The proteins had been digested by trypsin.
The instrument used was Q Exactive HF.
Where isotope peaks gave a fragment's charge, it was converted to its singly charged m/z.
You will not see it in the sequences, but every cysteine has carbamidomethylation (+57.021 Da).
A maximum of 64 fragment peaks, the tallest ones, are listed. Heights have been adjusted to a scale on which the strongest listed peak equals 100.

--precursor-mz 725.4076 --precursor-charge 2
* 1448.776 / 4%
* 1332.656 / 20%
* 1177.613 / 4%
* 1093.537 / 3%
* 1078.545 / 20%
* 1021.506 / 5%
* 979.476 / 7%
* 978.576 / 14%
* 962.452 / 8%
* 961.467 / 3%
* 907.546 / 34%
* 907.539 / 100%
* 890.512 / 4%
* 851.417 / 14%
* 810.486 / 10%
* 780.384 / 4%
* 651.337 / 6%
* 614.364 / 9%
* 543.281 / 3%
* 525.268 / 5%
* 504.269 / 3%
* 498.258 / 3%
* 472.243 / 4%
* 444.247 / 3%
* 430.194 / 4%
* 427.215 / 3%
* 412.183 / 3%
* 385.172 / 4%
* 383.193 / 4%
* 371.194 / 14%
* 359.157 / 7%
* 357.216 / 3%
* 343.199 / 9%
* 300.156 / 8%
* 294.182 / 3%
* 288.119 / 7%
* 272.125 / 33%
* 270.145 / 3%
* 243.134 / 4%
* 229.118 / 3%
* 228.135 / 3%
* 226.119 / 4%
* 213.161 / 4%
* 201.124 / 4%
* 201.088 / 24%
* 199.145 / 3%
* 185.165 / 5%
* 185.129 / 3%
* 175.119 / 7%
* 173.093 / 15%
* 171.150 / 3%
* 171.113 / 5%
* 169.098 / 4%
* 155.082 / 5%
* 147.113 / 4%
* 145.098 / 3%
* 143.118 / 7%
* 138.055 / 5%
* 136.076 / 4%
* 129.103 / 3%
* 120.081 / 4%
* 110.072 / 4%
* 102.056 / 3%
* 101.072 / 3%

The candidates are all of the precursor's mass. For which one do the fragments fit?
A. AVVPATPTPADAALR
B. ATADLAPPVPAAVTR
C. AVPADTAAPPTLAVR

ATADLAPPVPAAVTR, candidate B. How many b and y ions match? 2 for A, 10 for B and 2 for C.

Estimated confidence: 0.99
Fragment assignments:
| m/z | ion |
|---|---|
| 145.098 | a2+ |
| 155.082 | b2-H2O+ |
| 173.093 | b2+ |
| 175.119 | y1+ |
| 226.119 | b3-H2O+ |
| 288.119 | internal TAD |
| 294.182 | internal PPV |
| 300.156 | internal ADL |
| 343.199 | internal AAVT |
| 357.216 | y7++ |
| 359.157 | b4+ |
| 371.194 | internal ADLA |
| 444.247 | a5+ |
| 472.243 | b5+ |
| 525.268 | b6-H2O+ |
| 543.281 | b6+ |
| 614.364 | y6+ |
| 810.486 | y8+ |
| 890.512 | y9-NH3+ |
| 907.539 | y9+ |
| 978.576 | y10+ |